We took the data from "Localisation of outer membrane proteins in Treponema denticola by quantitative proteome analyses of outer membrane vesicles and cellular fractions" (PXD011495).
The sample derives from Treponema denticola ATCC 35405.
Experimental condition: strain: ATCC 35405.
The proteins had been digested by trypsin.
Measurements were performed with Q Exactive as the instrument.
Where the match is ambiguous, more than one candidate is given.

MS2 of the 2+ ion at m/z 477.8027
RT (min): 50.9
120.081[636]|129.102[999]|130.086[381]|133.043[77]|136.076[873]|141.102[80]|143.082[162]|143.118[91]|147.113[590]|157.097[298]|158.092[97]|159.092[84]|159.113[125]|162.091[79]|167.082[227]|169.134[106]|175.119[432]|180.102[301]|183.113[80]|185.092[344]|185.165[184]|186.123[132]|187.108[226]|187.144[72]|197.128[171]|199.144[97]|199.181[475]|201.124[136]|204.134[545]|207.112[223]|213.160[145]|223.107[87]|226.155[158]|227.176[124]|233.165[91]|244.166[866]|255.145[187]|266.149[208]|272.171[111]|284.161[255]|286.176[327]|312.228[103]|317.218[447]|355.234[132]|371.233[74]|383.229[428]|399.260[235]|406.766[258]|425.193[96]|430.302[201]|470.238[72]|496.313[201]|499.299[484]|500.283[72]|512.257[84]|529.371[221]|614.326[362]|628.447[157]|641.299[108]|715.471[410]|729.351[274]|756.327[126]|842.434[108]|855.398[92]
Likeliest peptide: AAPSVVIIGK, 99%
Modifications: none
Calculated mass: 953.5910 Da
Precursor error: -0.1 ppm
Cleavages seen: 7 of 9
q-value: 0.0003
From protein: Glycosyl transferase, WecB/TagA/CpsF family (TDE_1876, Q73LI6)
Protein positions: 155-164
Neutral mass: 953.591 Da
Fragment ions:
129.102: y1-H2O
130.086: y1-NH3
143.082: b2
147.113: y1
186.123: y2-H2O
187.108: y2-NH3
204.134: y2
266.149: internal PSV-H2O
284.161: internal PSV
286.176: internal SVV
312.228: internal VVI
317.218: y3
383.229: internal PSVV
399.260: internal SVVI
406.766: y8^2
430.302: y4
496.313: internal PSVVI
529.371: y5
715.471: y7
Another precursor seems to contribute: ILDDLNPR/2 at m/z 478.26, with y1 175.119, b2 227.176, y2 272.171, y4 499.299, y5 614.326, y6 729.351, y7 842.434